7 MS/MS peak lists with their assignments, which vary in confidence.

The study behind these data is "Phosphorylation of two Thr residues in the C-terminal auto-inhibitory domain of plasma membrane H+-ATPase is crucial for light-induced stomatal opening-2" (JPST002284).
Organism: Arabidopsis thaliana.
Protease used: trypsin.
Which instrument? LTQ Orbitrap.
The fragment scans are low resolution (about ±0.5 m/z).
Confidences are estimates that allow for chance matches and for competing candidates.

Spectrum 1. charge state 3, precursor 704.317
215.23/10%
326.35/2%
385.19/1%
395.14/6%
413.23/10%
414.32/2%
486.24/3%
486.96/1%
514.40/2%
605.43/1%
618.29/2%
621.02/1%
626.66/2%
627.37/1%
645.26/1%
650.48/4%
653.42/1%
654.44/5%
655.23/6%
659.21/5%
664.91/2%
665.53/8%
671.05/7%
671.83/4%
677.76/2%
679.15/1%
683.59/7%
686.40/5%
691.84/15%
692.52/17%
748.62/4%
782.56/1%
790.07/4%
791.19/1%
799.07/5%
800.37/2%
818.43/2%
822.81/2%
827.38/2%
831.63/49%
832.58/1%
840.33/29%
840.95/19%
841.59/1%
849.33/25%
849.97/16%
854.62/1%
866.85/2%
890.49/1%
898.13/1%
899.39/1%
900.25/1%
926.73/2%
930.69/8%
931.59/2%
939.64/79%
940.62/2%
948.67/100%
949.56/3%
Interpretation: RVEPRS(+79.97)PS(+79.97)PSGANTTPTPV selected as M+1
Chance of being right: 0.60
Other candidates: RVEPRSPS(+79.97)PSGANT(+79.97)TPTPV selected as M+1 (prob. 0.10); RVEPRS(+79.97)PSPSGANT(+79.97)TPTPV selected as M+1 (prob. 0.05); something else (prob. 0.25)
Same sequence; the site is what is uncertain.
What each peak is (top candidate):
- y2, 215.23
- y4, 413.23
- b13^2, 748.62
- b14^2, 799.07
- b17^2, 948.67
- y4-18, 395.14
- b8-98^2, 486.24
- b17-18^2, 939.64
- b15-18^2 or y9-17, 840.33
- b15^2 or b16-98^2, 849.33
- y4+i, 414.32

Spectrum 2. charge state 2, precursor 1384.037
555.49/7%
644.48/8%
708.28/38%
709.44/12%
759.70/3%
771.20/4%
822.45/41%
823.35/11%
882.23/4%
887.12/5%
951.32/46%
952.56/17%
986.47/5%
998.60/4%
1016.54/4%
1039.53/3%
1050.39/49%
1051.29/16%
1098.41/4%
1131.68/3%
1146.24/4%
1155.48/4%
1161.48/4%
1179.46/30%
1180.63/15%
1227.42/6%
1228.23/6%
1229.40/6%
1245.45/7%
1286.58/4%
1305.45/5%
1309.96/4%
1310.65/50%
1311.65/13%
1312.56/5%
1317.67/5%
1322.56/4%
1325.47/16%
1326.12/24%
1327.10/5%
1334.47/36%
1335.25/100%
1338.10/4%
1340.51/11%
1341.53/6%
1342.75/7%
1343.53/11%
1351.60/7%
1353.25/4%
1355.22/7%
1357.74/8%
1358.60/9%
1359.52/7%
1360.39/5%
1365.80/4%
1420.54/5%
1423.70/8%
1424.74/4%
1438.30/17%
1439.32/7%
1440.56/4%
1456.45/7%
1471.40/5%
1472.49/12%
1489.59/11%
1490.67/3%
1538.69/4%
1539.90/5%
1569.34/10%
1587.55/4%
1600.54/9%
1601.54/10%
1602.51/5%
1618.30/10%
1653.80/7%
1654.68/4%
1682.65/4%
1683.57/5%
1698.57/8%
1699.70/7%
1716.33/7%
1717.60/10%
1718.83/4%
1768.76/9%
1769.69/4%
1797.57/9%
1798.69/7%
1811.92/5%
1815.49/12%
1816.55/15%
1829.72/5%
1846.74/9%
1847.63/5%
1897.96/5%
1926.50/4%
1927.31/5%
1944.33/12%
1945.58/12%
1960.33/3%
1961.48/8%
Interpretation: ETENVES(+79.97)EDDDIMEVENPMM(+15.99)VSK selected as M+1
Chance of being right: 0.60
Other candidates: ET(+79.97)ENVESEDDDIMEVENPMM(+15.99)VSK selected as M+1 (prob. 0.20); ET(+79.97)ENVESEDDDIMEVENPM(+15.99)MVSK selected as M+1 (prob. 0.15)
Same sequence; the site is what is uncertain.
What each peak is (top candidate):
- y6, 708.28
- y7, 822.45
- y8, 951.32
- y9, 1050.39
- y10, 1179.46
- y11, 1310.65
- y12, 1423.70
- y13, 1538.69
- y15, 1768.76
- b11, 1343.53
- b12, 1456.45
- b13, 1587.55
- b15, 1815.49
- y10-18, 1161.48
- b7-98, 771.20
- b11-98, 1245.45
- b11-18, 1325.47
- b12-98, 1358.60
- b12-18, 1438.30
- b13-98, 1489.59
- b13-18, 1569.34
- b14-18, 1698.57
- b15-98, 1717.60
- b15-18, 1797.57
- b16-98, 1846.74
- b16-18, 1926.50
- p-98^2, 1334.47
- y6+i, 709.44
- y7+i, 823.35
- y9+i, 1051.29
- y10+i, 1180.63
- y11+i, 1311.65
- b12-98+i, 1359.52
- y12+i, 1424.74
- b13-98+i, 1490.67
- b14-18+i, 1699.70
- y15+i, 1769.69
- b15+i, 1816.55
- b16-98+i, 1847.63
- b16-18+i, 1927.31

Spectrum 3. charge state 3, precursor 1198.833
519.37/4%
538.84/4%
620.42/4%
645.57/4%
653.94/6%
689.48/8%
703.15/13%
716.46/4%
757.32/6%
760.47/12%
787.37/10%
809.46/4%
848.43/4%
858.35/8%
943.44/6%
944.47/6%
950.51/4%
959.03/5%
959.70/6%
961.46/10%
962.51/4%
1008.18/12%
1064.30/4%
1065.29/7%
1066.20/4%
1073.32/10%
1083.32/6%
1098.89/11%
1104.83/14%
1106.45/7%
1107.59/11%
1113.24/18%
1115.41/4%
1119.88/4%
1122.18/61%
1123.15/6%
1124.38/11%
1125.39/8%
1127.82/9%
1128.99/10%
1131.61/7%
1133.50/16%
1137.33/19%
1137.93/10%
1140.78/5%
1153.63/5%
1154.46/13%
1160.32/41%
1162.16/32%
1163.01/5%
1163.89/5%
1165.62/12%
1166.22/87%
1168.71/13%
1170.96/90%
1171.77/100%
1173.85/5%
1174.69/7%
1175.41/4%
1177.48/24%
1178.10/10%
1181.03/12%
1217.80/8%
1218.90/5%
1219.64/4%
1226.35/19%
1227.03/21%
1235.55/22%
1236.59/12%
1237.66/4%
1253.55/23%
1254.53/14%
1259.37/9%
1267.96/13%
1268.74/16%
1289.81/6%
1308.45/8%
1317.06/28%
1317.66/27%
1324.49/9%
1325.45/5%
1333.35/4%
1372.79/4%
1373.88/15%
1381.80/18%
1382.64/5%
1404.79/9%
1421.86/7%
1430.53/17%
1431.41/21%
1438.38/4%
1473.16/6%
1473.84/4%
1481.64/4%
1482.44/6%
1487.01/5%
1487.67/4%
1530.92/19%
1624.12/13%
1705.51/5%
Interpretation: ALYGESINLYEPNDS(+79.97)TENVDDSTKAS(+79.97)TGETGR selected as M+1
Chance of being right: 0.55
Other candidates: ALYGESINLYEPNDST(+79.97)ENVDDSTKAS(+79.97)TGETGR selected as M+1 (prob. 0.20); ALYGESINLYEPNDS(+79.97)TENVDDSTKAST(+79.97)GETGR selected as M+1 (prob. 0.10); ALYGESINLYEPNDS(+79.97)TENVDDSTKASTGET(+79.97)GR selected as M+1 (prob. 0.05)
Same sequence; the site is what is uncertain.
What each peak is (top candidate):
- y5, 519.37
- y6, 620.42
- y7, 787.37
- y8, 858.35
- y15^2, 809.46
- y18^2, 1008.18
- y21^2, 1170.96
- y23^2, 1317.06
- y24^2, 1373.88
- y25^2, 1430.53
- y27^2, 1530.92
- y29^2, 1624.12
- y30^3, 1137.33
- b8, 848.43
- b9, 961.46
- b10, 1124.38
- b11, 1253.55
- y7-98, 689.48
- y11-98^2, 538.84
- y13-98^2, 653.94
- y23-98^2, 1267.96
- y24-98^2, 1324.49
- y25-98^2, 1381.80
- y27-98^2, 1481.64
- b7-18, 716.46
- b9-18, 943.44
- b10-18, 1106.45
- b10-17, 1107.59
- y8-98 or y15-98^2, 760.47
- y21-98^2 or y20^2, 1122.18
- y22^2 or b11-18, 1235.55
- p-98^3, 1166.22
- b9+i, 962.51
- b10+i, 1125.39
- b11+i, 1254.53

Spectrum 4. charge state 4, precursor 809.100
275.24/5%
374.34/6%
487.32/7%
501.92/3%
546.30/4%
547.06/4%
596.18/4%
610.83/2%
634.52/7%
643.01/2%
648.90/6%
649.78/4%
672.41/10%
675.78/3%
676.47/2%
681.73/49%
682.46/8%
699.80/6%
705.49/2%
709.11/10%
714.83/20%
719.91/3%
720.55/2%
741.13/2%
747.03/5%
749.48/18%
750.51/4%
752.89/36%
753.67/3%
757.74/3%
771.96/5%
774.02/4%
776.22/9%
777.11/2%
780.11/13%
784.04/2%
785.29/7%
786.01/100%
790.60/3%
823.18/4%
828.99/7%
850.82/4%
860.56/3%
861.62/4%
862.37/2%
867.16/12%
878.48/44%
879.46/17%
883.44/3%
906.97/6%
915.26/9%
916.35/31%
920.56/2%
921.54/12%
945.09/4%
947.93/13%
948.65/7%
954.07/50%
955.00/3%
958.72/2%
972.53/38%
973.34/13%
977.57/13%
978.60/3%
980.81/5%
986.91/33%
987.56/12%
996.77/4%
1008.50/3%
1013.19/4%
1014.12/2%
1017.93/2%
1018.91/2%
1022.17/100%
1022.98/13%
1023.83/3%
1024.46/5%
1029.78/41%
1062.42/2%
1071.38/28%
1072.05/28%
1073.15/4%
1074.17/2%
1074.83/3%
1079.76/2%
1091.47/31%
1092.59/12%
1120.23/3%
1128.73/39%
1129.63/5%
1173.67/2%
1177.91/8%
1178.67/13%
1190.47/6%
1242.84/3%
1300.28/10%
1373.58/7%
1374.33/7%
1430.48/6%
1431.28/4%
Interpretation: RKGDGDDEES(+79.97)EDESAEN(+0.98)VVNVEDFLVQK
Chance of being right: 0.40
Other candidates: RKGDGDDEES(+79.97)EDESAENVVNVEDFLVQK selected as M+1 (prob. 0.35); RKGDGDDEESEDES(+79.97)AENVVNVEDFLVQK selected as M+1 (prob. 0.15)
What each peak is (top candidate):
- y2, 275.24
- y3, 374.34
- y4, 487.32
- y5, 634.52
- y6, 749.48
- y7, 878.48
- y8, 977.57
- y9, 1091.47
- b15^2, 850.82
- b16^2, 915.26
- b17^2, 972.53
- b18^2, 1022.17
- b19^2, 1072.05
- b20^2, 1128.73
- b21^2, 1178.67
- b21^3, 786.01
- b23^2, 1300.28
- b24^3, 916.35
- b25^3, 954.07
- b27^3, 1029.78
- y10-17, 1173.67
- b10-98, 1071.38
- b25-98^3, 921.54
- y6+i, 750.51
- y7+i, 879.46
- y8+i, 978.60
- y9+i, 1092.59

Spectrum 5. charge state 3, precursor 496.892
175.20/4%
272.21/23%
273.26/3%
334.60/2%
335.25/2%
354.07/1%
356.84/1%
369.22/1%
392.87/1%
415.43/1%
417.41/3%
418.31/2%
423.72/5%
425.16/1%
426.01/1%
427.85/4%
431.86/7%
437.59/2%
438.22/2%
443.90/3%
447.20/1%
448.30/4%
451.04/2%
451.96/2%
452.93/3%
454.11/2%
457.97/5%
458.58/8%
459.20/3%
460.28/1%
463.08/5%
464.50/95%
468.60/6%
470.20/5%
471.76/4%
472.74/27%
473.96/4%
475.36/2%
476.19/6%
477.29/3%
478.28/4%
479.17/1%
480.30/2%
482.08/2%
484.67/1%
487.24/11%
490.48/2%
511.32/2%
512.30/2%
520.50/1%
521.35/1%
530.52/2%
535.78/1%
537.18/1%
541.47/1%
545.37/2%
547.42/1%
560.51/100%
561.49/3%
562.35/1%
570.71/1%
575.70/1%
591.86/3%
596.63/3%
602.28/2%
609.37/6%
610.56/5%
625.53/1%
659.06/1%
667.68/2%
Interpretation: T(+79.97)DAPVMPPETPPR selected as M+1
Chance of being right: 0.50
Other candidates: something else (prob. 0.50)
What each peak is:
- y1, 175.20
- y2, 272.21
- y4, 470.20
- y9^2, 512.30
- b10^2, 560.51

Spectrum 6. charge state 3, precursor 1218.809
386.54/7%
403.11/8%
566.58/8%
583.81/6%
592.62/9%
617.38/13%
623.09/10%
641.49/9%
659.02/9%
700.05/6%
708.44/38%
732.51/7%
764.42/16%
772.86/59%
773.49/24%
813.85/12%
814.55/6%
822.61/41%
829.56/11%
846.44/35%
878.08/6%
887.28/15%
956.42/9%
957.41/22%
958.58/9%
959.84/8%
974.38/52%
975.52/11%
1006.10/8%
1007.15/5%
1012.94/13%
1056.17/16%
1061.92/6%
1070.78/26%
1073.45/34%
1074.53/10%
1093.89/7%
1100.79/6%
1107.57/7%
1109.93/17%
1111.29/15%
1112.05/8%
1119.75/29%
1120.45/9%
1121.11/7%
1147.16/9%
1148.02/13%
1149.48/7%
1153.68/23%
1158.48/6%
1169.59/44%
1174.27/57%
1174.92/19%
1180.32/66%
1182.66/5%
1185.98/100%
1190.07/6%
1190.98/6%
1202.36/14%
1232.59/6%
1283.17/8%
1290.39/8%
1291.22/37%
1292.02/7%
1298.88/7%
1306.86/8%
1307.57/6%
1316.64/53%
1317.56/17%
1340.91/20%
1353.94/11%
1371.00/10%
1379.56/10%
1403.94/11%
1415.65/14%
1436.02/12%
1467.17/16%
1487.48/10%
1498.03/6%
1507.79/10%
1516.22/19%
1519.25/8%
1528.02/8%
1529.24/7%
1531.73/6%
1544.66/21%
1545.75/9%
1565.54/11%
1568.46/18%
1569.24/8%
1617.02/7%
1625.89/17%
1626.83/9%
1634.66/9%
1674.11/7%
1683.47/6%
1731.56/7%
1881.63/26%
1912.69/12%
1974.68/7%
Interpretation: FFTQVGSES(+79.97)EDES(+79.97)DYEVEVNEVQNDDVNNR selected as M+1
Chance of being right: 0.60
Other candidates: FFTQVGS(+79.97)ESEDES(+79.97)DYEVEVNEVQNDDVNNR selected as M+1 (prob. 0.25)
Same sequence; the site is what is uncertain.
What each peak is (top candidate):
- y3, 403.11
- y5, 617.38
- y6, 732.51
- y7, 846.44
- y8, 974.38
- y9, 1073.45
- y11, 1316.64
- y11^2, 659.02
- y12, 1415.65
- y12^2, 708.44
- y13, 1544.66
- y13^2, 772.86
- y14^2, 822.61
- y15^2, 887.28
- y18^2, 1109.93
- y19^2, 1174.27
- y22^2, 1379.56
- y24^2, 1487.48
- y25^2, 1516.22
- y26^2, 1565.54
- b11, 1307.57
- b15, 1881.63
- b16^2, 1006.10
- b19^2, 1169.59
- b21^2, 1291.22
- b22^2, 1340.91
- b25^2, 1519.25
- y8-18, 956.42
- y15-18^2, 878.08
- y20-98^2, 1182.66
- y25-98^2, 1467.17
- b11-17, 1290.39
- b16-98, 1912.69
- b18-98^2, 1070.78
- b27-18^2, 1617.02
- b28-18^2, 1674.11
- p-98^3, 1185.98
- y8+i, 975.52
- y9+i, 1074.53
- y11+i, 1317.56
- y13+i, 1545.75

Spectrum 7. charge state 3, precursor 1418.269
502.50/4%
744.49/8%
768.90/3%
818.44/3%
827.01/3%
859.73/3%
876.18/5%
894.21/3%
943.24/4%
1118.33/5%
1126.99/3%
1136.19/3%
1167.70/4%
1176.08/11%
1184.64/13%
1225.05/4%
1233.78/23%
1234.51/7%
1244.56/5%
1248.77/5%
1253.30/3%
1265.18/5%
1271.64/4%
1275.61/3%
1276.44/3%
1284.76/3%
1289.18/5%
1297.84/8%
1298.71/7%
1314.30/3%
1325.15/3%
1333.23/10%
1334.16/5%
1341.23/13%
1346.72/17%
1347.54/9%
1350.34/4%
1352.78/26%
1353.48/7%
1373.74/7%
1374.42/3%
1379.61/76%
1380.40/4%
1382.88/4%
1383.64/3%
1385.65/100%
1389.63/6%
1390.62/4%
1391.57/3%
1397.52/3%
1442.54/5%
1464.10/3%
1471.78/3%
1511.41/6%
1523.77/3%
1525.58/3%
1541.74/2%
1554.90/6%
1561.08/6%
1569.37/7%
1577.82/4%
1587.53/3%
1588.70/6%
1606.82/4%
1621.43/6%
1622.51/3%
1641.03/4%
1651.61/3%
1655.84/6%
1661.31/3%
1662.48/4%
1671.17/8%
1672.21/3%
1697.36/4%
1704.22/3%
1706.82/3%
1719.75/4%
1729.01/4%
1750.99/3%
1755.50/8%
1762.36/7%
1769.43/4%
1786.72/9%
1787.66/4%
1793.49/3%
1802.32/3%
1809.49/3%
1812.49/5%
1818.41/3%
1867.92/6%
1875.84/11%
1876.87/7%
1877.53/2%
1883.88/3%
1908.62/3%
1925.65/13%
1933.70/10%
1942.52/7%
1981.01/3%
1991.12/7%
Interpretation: DIDILEDEGDEDEVAKPEEFDVKS(+79.97)N(+0.98)S(+79.97)SNLDLEVMPR
Chance of being right: 0.55
Other candidates: DIDILEDEGDEDEVAKPEEFDVKS(+79.97)NS(+79.97)SN(+0.98)LDLEVMPR (prob. 0.35)
What each peak is (top candidate):
- y6, 744.49
- y22^2, 1333.23
- y28^2, 1655.84
- y35^3, 1379.61
- b11, 1244.56
- b14, 1587.53
- b16, 1786.72
- b17, 1883.88
- b33^2, 1925.65
- y14-98^2, 827.01
- y22-98^2, 1284.76
- y28-98^2, 1606.82
- y31-98^2, 1793.49
- b34-98^2, 1942.52
- y20^2 or y32-98^3, 1233.78
- p-98^3, 1385.65
- b16+i, 1787.66